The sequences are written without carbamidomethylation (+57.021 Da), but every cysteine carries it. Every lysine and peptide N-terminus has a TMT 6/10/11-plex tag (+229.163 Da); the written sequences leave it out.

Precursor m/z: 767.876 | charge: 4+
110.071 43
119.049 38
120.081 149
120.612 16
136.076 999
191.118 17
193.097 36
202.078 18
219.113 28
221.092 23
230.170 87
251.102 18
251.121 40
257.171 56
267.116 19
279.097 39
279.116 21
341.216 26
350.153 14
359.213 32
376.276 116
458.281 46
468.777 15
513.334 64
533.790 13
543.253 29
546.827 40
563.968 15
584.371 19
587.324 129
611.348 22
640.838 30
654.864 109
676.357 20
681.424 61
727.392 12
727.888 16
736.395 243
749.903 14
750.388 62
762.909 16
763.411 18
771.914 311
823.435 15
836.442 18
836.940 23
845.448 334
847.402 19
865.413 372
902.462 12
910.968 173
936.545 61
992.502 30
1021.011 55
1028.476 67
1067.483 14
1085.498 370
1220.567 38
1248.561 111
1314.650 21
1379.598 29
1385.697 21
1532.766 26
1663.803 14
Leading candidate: EVEYDYGYMFAYSERPGTPAHK
Confidence in the match: high, 99%
Formula: C135[13C]8H204N30[15N]2O41S; Matched intensity: 94%; Neutral mass: 3067.475 Da
Assignments: 110.07: immonium H, 120.08: immonium F, 136.08: immonium Y, 191.12: internal-FA-CO, 193.10: internal-YG-CO, 219.11: internal-FA, 221.09: internal-YG, 230.17: tag ion, 251.10: internal-YS, 251.12: internal-MF-CO, 257.17: y2++, 279.10: internal-YD, 279.12: internal-MF, 341.22: y4++, 350.15: internal-MFA, 359.21: b1, 376.28: y1, 458.28: b2, 468.78: y7++, 513.33: y2, 546.83: y8++, 563.97: y13+++, 584.37: y3, 587.32: b3, 611.35: y9++, 654.86: y10++, 681.42: y4, 727.39: y11-H2O++, 727.89: y11-NH3++, 736.40: y11++, 750.39: b4, 762.91: y12-H2O++, 763.41: y12-H2O++ iso1, 771.91: y12++, 836.44: y13-H2O++, 836.94: y13-NH3++, 845.45: y13++, 847.40: b5-H2O, 865.41: b5, 902.46: y14-NH3++, 910.97: y14++, 936.55: y7, 992.50: y15++, 1021.01: y16++, 1028.48: b6, 1067.48: b7-H2O, 1085.50: b7, 1220.57: a8, 1248.56: b8, 1379.60: b9

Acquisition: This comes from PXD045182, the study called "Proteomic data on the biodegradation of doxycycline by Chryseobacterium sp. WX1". Biological source: Chryseobacterium sp. P567. Experimental condition: strain: WX1; material: cells; time: 24 h; medium: doxycycline degradation medium. Peptides were produced with trypsin as the protease. For these measurements the instrument was Orbitrap Exploris 480 and fragmentation was done by HCD.